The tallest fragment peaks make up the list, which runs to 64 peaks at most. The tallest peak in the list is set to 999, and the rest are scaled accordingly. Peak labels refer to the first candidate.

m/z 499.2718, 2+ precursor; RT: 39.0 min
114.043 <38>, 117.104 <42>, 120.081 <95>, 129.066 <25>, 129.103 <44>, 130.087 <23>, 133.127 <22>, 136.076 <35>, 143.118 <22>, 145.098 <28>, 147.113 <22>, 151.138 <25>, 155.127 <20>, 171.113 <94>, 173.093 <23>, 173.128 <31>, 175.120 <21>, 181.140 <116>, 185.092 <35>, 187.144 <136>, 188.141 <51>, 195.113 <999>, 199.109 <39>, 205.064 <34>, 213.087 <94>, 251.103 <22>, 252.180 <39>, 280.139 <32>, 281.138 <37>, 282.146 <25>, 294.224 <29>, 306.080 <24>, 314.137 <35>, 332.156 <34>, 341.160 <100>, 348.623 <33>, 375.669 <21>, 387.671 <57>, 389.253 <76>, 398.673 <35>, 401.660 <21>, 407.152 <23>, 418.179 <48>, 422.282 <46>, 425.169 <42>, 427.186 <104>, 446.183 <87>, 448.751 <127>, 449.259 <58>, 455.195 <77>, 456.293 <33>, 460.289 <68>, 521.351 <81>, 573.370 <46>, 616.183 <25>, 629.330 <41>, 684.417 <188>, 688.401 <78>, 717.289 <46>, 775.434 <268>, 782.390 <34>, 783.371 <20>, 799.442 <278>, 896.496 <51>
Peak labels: y1+ +R[Label:13C(6)] at 181.140 | y2+ +I at 294.224 | y3+ +Q at 422.282 | y4+ +V at 521.351 | y5+ +Y at 684.417 | y6+ +D at 799.442 | y7+ +P at 896.496 | y7++ at 448.751 | b2+ +TP at 199.109 | b3+ +D at 314.137 | a2+ at 171.113 | imm Y at 136.076
Peptide: TPDYVQIR[Label:13C(6)] 0.99
PTMs: a heavy SILAC label on R8
Molecular formula: C38[13C]6H70N12O14
Cleavages seen: 7 of 7
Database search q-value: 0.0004
Source protein: Procollagen galactosyltransferase 2 (COLGALT2, Q8IYK4)
Position in protein: 215-222
Organism: Homo sapiens
Measured neutral mass: 996.529 Da
Order not shown by the fragments: none

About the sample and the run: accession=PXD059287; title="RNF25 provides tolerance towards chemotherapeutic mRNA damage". Source species: Homo sapiens. Sample conditions: strain: HAP1; material: cells; dose: 5 µM; time: 4 hours; extract: diGly (ubiquitin remnant) peptide enrichment. Proteolysis was carried out with trypsin. Mass spectrometer Q Exactive Plus, fragmentation HCD.